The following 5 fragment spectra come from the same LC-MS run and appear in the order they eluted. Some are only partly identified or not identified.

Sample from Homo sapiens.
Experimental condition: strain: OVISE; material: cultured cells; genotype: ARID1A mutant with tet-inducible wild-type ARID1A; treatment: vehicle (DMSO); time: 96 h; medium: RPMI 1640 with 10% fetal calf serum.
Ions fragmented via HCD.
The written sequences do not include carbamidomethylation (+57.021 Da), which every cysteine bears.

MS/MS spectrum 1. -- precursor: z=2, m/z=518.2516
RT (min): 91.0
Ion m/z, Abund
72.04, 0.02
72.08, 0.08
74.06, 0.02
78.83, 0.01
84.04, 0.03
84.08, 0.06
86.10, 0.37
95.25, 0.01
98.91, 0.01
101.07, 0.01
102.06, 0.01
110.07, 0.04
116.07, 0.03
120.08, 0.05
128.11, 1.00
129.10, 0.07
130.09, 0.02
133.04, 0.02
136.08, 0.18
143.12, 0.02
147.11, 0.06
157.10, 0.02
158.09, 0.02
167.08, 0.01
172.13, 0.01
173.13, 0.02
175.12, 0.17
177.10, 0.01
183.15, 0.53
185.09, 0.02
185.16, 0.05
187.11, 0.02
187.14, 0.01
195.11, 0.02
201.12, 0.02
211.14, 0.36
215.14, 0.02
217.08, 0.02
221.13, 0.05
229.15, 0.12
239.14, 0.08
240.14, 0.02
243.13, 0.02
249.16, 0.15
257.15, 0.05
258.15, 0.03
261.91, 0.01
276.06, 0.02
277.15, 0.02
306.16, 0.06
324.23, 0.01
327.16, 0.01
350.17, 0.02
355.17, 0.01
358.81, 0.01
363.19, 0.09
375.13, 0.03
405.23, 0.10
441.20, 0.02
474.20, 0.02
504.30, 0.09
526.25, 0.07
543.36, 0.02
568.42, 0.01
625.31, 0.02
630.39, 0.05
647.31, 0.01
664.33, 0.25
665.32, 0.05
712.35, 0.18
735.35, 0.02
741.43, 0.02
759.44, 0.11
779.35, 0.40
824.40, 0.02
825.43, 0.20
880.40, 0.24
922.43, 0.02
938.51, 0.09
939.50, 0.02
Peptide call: [Acetyl]-LTDCVVMR
Probability correct: 0.99
Competing matches: nothing close
Theoretical neutral mass: 1034.4889 Da | Bond coverage: 7 of 7
Fragment annotation: 72.08 immonium V | 74.06 immonium T | 86.10 immonium L/I | 128.11 a1 | 133.04 immonium C(cam) | 158.09 y1-17 | 175.12 y1 | 217.08 int. TD | 229.15 a2 | 239.14 b2-18 | 257.15 b2 | 276.06 int. DC | 306.16 y2 | 375.13 int. DCV | 405.23 y3 | 474.20 int. DCVV | 504.30 y4 | 664.33 y5 | 779.35 y6 | 880.40 y7

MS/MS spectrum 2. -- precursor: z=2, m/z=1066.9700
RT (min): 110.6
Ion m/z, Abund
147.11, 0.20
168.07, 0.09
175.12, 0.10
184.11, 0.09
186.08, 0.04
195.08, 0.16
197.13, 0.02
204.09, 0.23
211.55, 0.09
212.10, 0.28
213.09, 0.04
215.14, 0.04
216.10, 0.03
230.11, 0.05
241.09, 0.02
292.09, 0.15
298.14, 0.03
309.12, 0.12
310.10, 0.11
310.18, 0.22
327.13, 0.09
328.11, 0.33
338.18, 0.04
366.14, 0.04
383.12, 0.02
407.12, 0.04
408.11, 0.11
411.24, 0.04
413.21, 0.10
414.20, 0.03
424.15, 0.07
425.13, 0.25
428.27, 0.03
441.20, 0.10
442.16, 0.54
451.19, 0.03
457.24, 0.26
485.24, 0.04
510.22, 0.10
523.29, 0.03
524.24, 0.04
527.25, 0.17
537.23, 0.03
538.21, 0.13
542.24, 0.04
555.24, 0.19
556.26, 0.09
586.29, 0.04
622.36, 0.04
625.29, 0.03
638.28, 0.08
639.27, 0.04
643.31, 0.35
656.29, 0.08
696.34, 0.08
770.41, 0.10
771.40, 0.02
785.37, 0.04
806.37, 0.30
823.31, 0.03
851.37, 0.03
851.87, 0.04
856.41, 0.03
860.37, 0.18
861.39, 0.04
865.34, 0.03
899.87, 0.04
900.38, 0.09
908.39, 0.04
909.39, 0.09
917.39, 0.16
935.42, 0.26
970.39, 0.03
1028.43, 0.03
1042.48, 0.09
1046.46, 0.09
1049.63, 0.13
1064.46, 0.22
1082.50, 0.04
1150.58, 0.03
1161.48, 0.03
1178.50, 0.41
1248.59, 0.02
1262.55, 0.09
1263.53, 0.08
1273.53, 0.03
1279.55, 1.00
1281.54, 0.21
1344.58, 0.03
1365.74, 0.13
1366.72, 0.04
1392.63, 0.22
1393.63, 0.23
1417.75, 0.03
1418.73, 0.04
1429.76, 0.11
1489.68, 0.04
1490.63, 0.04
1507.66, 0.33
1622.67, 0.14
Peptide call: [Acetyl]-TRNPDDITNEEYGEFYK
Probability correct: 0.99
Competing matches: nothing close
Theoretical neutral mass: 2131.9334 Da | Bond coverage: 15 of 16
Fragment annotation: 147.11 y1 | 184.11 int. NP-28 | 197.13 int. IT-18 | 212.10 int. NP | 213.09 int. PD | 215.14 int. IT | 216.10 int. TN | 310.18 y2 | 327.13 int. NPD | 328.11 int. PDD | 441.20 int. PDDI | 442.16 int. NPDD | 457.24 y3 | 542.24 int. PDDIT | 586.29 y4 | 643.31 y5 | 656.29 int. PDDITN | 806.37 y6 | 851.37 y14-18^2+ | 851.87 y14-17^2+ | 860.37 y14^2+ | 908.39 y15-18^2+ | 917.39 y15^2+ | 935.42 y7 | 1064.46 y8 | 1161.48 y9-17 | 1178.50 y9 | 1279.55 y10 | 1392.63 y11 | 1393.63 y11 13C | 1490.63 b12 | 1507.66 y12 | 1622.67 y13

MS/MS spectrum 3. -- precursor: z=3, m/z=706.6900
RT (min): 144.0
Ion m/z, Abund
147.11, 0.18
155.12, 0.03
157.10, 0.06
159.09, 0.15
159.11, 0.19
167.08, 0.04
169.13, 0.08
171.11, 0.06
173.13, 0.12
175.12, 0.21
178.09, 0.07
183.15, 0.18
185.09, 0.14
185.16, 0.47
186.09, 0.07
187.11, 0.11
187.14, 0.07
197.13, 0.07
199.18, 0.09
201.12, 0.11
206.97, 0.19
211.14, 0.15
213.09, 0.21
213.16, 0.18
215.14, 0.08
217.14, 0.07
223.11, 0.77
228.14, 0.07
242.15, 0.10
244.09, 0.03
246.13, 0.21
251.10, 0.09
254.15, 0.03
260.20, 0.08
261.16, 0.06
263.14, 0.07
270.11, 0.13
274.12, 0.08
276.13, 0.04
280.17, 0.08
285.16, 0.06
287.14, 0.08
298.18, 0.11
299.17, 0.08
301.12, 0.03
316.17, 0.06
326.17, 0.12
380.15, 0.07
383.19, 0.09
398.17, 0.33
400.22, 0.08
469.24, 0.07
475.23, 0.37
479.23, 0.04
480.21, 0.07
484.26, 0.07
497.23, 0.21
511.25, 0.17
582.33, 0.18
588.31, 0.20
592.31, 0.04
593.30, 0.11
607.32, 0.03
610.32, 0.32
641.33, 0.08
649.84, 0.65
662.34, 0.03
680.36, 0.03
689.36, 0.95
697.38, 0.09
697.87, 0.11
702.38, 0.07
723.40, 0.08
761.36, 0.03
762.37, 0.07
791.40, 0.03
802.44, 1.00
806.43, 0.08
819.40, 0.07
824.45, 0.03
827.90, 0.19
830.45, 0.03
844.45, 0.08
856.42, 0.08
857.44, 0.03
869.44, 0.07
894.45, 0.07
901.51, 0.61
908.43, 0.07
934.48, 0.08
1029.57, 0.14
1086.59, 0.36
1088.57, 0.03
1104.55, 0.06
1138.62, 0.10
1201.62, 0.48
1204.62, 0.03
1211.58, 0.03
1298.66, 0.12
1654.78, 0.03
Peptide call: [Acetyl]-ERSYELPDGQVITIGNER
Probability correct: 0.99
Competing matches: nothing close
Theoretical neutral mass: 2117.0389 Da | Bond coverage: 10 of 17
Fragment annotation: 171.11 int. IG | 175.12 y1 | 183.15 int. LP-28 | 185.09 int. PD-28 | 185.16 int. VI-28 | 186.09 int. GQ | 187.14 int. IT-28 | 197.13 int. IT-18 | 211.14 int. LP | 213.09 int. PD | 213.16 int. VI | 215.14 int. IT | 223.11 int. SY-28 | 228.14 int. QV | 244.09 int. NE | 251.10 int. SY | 270.11 int. PDG | 285.16 int. GQV | 287.14 y2-17 | 301.12 int. DGQ | 326.17 int. LPD | 383.19 int. LPDG | 398.17 b3-17 | 475.23 y4 | 497.23 int. PDGQV | 588.31 y5 | 592.31 y11-18^2+ | 610.32 int. PDGQVI | 641.33 y12-17^2+ | 649.84 y12^2+ | 689.36 y6 | 697.38 y13-18^2+ | 697.87 y13-17^2+ | 802.44 y7 | 901.51 y8 | 1029.57 y9 | 1086.59 y10 | 1201.62 y11 | 1298.66 y12

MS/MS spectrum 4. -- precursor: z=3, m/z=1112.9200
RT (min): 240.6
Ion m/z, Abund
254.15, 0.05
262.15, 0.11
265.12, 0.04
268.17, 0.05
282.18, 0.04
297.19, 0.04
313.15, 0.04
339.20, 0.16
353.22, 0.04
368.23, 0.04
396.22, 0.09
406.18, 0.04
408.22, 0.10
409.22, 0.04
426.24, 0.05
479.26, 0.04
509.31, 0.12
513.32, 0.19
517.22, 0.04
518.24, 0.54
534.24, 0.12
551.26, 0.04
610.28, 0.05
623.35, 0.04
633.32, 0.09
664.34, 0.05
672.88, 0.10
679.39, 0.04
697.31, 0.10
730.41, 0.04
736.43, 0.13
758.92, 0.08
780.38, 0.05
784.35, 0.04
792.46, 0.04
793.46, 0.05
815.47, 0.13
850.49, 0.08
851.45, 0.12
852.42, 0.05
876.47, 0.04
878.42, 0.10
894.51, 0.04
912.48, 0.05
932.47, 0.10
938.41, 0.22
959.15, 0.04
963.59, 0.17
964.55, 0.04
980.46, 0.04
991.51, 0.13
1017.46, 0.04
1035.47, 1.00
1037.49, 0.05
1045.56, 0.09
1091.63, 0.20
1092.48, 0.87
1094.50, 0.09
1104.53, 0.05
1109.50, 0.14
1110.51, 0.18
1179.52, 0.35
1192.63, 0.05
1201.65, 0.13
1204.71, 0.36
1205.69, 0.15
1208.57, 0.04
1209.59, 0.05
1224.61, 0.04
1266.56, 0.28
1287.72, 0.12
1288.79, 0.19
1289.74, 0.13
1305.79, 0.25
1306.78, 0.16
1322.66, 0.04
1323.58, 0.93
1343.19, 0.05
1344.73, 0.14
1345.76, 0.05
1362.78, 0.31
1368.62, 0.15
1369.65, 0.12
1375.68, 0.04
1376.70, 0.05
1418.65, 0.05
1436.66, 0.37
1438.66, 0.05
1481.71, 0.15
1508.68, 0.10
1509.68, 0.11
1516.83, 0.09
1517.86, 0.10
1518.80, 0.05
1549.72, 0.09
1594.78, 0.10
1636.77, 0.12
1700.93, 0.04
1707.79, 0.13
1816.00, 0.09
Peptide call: IGPAGLGGLGGLGALTGPGLASLLGSSGPPGSSSSSSSR
Probability correct: 0.99
Competing matches: nothing close
Theoretical neutral mass: 3335.7321 Da | Bond coverage: 26 of 38
Fragment annotation: 262.15 y2 | 268.17 b3 | 313.15 int. TGPG | 339.20 b4 | 368.23 a5 | 396.22 b5 | 426.24 int. PGLAS | 509.31 b6 | 518.24 y11^2+ | 610.28 y6 | 623.35 b8 | 697.31 y7 | 736.43 b9 | 784.35 y8 | 793.46 b10 | 850.49 b11 | 938.41 y10 | 1017.46 y11-18 | 1035.47 y11 | 1091.63 b14 | 1092.48 y12 | 1179.52 y13 | 1204.71 b15 | 1266.56 y14 | 1287.72 b16-18 | 1323.58 y15 | 1362.78 b17 | 1418.65 y16-18 | 1436.66 y16 | 1516.83 b19 | 1549.72 y17 | 1636.77 y18 | 1707.79 y19

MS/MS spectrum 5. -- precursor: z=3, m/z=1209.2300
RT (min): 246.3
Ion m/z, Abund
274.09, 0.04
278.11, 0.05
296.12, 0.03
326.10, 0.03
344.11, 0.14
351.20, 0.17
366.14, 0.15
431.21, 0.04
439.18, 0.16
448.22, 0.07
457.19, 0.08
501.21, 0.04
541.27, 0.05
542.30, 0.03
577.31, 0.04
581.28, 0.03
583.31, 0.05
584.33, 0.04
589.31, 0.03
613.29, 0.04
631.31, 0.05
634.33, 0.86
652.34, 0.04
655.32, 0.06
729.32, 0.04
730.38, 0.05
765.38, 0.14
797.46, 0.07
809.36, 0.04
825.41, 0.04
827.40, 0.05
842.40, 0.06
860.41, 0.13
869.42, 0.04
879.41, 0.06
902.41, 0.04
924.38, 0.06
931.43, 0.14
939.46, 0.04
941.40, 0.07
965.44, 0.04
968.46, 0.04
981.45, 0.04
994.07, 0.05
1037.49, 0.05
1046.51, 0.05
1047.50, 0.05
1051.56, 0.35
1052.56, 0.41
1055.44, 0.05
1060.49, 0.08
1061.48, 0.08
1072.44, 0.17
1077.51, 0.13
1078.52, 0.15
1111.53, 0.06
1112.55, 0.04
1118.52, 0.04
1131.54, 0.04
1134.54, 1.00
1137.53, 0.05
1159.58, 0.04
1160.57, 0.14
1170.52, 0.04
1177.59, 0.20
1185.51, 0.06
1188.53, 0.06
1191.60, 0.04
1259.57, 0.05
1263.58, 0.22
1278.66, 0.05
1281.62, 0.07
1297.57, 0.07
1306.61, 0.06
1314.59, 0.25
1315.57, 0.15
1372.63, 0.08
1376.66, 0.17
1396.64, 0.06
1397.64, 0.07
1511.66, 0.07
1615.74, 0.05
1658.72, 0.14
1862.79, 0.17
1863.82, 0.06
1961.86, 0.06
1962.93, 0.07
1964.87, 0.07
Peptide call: IGYNPDTVAFVPISGWN[Deamidated]GDNMLEPSANMPWFKG
Probability correct: 0.70
Competing matches: IGYNPDTVAFVPISGWNGDN[Deamidated]MLEPSANMPWFKG (confidence 0.10)
Too few site-determining ions to place the modification firmly.
Fragment annotation (best match): 278.11 int. YN | 351.20 y3 | 431.21 int. PWF | 448.22 b4 | 501.21 int. PSANM | 541.27 int. PISGW | 631.31 int. PDTVAF | 634.33 y5 | 765.38 y6 | 842.40 b8-18 | 860.41 b8 | 879.41 y7 | 1037.49 y9 | 1078.52 b10 | 1134.54 y10 | 1159.58 b11-18 | 1160.57 b11-17 | 1177.59 b11 | 1263.58 y11 | 1376.66 y12